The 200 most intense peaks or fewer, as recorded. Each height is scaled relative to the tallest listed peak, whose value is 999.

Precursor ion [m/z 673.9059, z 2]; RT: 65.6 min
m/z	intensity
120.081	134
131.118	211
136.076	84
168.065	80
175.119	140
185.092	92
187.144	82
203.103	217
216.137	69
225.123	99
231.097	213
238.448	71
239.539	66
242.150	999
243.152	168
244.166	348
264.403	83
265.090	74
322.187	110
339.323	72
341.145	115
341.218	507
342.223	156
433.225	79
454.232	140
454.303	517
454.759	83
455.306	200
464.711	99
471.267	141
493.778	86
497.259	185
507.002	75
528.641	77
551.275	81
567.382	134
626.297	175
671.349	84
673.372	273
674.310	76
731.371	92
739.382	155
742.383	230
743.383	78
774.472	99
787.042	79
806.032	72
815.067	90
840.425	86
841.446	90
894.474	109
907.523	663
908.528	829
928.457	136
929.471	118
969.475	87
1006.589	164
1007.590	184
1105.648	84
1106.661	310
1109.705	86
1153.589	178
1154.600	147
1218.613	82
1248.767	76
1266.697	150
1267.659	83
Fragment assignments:
m/z 244.17: y2
m/z 454.30: y4
m/z 567.38: y5
m/z 907.52: y8
m/z 1006.59: y9
m/z 1105.65: y10
m/z 242.15: b2
m/z 341.22: b3
m/z 225.12: b2-NH3
m/z 341.15: internal-PNE
m/z 454.23: internal-PNEI
m/z 243.15: b2 iso1
m/z 342.22: b3 iso1
m/z 455.31: y4 iso1
m/z 1007.59: y9 iso1
Proposed peptide: LQVVPNEIPLPK - 99%
Chemical formula: C63H107N15O17 | Calculated mass: 1345.7969 Da | Precursor mass error: +0.2 ppm | Share of listed intensity explained: 40% | Bonds covered: 6 of 11 | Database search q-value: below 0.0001 | Taxon: Mus musculus | Precursor neutral mass: 1345.797 Da | Order not shown by the fragments: L1-Q2, P5-E7, P9-L10, P11-K12
Another precursor seems to contribute: TEAEIAHIALETLEGHQR, charge 3, m/z 673.35; its peaks: y1 175.12, b2 231.10, y4 497.26, y5 626.30, y6 739.38, y8 969.48, y10 1153.59

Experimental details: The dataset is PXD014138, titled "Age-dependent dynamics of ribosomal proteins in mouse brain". Sample source (organism): Mus musculus. The study examines how ribosomal protein composition changes with age in mouse brain tissues (cerebellum, hippocampus, cortex) compared with liver. Monosomes and polysomes were isolated at juvenile, young adult and mature adult ages and their proteins quantified by LC-MS/MS. Only one run is present, which appears to be a spectral library acquisition. Conditions of this sample: strain: CD-1 IGS. Protein digestion was performed with trypsin. For these measurements the instrument was Orbitrap Fusion.